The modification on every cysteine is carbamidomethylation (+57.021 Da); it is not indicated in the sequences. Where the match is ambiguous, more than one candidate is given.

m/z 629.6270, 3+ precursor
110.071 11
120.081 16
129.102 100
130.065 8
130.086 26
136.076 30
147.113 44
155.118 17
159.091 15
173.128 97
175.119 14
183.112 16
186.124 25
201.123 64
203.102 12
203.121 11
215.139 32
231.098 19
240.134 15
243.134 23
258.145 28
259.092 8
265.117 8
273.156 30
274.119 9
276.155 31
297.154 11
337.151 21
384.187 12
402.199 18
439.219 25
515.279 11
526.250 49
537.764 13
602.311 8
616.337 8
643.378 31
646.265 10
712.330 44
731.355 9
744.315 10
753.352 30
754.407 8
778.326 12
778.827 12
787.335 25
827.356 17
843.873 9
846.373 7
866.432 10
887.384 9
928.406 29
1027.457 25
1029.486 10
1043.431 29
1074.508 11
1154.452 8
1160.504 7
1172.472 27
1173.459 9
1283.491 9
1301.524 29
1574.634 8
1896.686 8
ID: ISISGKEEN[Deamidated]TDWSYEK
Conf.: very high
Lower-ranked matches: -
Calculated mass: 1885.8582 Da; Precursor error: +0.5 ppm; Intensity explained: 65%; Bonds covered: 12 of 15; Protein: Beta-defensin 119 (DEFB119, Q8N690); Neutral mass: 1885.859 Da; Stretches of unproven order: I1-S2, S4-K6
Labelled peaks: 129.102 y1-H2O; 130.086 y1-NH3; 136.076 immonium Y; 147.113 y1; 159.091 immonium W; 173.128 a2; 183.112 b2-H2O; 186.124 GK internal; 201.123 b2; 231.098 EE-CO internal; 258.145 y2-H2O; 259.092 EE internal; 273.156 SGK internal; 274.119 WS internal; 276.155 y2; 402.199 SGKE internal; 439.219 y3; 526.250 y4; 712.330 y5; 778.326 y13-H2O²⁺; 778.827 y13-NH3²⁺; 787.335 y13²⁺; 827.356 y6; 843.873 y14²⁺; 928.406 y7; 1043.431 y8; 1172.472 y9; 1301.524 y10

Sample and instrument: Taxon: Homo sapiens. Recorded for this sample: clinical group: histologically normal; time: adult; material: testis; extract: basic reversed-phase peptide fractionation; method: basic reversed-phase fractionation, LTQ Orbitrap Elite; fraction: 24. Peptides were produced with trypsin as the protease. The method of fragmentation was HCD.